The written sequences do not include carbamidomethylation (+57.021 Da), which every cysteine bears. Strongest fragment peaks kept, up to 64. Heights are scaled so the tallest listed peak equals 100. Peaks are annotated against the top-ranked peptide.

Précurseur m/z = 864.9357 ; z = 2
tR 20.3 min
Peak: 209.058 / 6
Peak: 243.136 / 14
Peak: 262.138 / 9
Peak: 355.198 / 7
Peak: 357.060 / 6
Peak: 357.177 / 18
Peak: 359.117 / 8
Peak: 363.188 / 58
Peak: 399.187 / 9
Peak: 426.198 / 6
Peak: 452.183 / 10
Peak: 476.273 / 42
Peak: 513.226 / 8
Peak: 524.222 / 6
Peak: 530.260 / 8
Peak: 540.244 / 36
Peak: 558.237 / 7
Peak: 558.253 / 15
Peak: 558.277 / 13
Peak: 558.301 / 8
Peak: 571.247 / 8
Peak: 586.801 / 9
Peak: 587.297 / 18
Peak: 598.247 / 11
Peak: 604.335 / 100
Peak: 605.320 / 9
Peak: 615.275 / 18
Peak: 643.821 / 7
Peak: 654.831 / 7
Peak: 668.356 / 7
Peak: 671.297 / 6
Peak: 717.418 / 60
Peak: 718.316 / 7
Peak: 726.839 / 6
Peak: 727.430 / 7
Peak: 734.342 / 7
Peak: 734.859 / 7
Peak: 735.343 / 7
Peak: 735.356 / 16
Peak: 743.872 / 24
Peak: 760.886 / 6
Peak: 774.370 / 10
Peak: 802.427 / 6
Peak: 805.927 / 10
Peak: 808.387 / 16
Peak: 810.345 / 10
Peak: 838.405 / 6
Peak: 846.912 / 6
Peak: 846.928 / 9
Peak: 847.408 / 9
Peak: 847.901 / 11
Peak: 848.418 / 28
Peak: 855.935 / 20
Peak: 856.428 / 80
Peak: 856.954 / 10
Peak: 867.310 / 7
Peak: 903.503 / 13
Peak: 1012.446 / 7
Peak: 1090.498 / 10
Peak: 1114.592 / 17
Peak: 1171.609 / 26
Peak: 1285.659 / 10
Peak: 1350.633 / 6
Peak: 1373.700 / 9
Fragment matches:
262.14 y2
363.19 y3
476.27 y4
604.34 y5
717.42 y6
903.50 y7
1114.59 y9
1171.61 y10
1285.66 y11
743.87 y13++
808.39 y14++
243.14 b2
357.18 b3
558.25 b5
615.28 b6
1012.45 b9
587.30 y5-NH3
734.86 y13-H2O++
735.36 y13-NH3++
426.20 b4-H2O
540.24 b5-H2O
598.25 b6-NH3
530.26 a5
855.94 precursor-H2O++
856.43 precursor-NH3++
Potential peptides:
  IENSNGPNWIQITDK	99%
PTMs: none
Theoretical neutral mass: 1727.8479 Da
Error: +5.2 ppm
Cleavages seen: 12 of 14
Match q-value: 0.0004

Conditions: Species listed for the study: Pichia kudriavzevii and Pichia kluyveri. Conditions of this sample: material: cells from culture; treatment: mono-culture. Proteins were cut into peptides with trypsin. Measurements were performed with timsTOF Pro as the instrument.